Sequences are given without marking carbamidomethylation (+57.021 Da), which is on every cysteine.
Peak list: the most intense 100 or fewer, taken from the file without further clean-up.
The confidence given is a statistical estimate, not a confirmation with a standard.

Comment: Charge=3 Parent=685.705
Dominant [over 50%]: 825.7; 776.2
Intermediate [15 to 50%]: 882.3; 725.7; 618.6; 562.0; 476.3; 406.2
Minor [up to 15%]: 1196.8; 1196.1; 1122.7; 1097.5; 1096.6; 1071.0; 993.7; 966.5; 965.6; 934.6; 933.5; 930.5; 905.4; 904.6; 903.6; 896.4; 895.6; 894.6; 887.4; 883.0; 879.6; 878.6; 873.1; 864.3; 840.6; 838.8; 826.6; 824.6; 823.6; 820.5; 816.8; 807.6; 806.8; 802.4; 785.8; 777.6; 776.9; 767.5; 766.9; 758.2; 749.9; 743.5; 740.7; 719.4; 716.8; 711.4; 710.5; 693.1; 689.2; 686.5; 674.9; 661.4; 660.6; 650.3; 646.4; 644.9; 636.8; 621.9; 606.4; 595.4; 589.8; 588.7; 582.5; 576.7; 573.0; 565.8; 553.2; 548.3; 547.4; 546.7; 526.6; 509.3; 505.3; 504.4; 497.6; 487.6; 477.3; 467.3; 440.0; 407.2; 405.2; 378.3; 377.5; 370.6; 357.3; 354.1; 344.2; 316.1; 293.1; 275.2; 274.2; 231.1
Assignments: 878.6 y7; 440.0 y7^2; 497.6 y8^2; 562.0 y9^2; 725.7 y12^2; 776.2 y13^2; 825.7 y14^2; 882.3 y15^2; 293.1 b2; 406.2 b3; 505.3 b4; 606.4 b5; 933.5 b8; 467.3 b8^2; 582.5 y15-H2O^3; 802.4 b7-H2O; 618.6 y10^2 or y5; 816.8 y14-H2O^2 or y14-NH3^2; 407.2 b3 iso1; 879.6 y7 iso1; 934.6 b8 iso1
Peptide: (+27.99)-TYIVTTILEDPYVMLKK (0.50); T(+27.99)YIVTTILEDPYVMLKK (0.40)

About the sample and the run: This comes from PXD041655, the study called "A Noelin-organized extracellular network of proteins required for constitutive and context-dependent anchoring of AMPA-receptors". Organisms in this study: Mus musculus and Rattus norvegicus. Sample conditions: method: Orbitrap Elite, nanoLC-MS/MS, CID top-10, positive; genotype: Noelin-1/2/3 triple knockout; treatment: affinity purification with anti-GluA1-4 antibody mix. Proteolysis: trypsin. Fragmented using CID. Expect fragment mass errors of up to 0.5 m/z.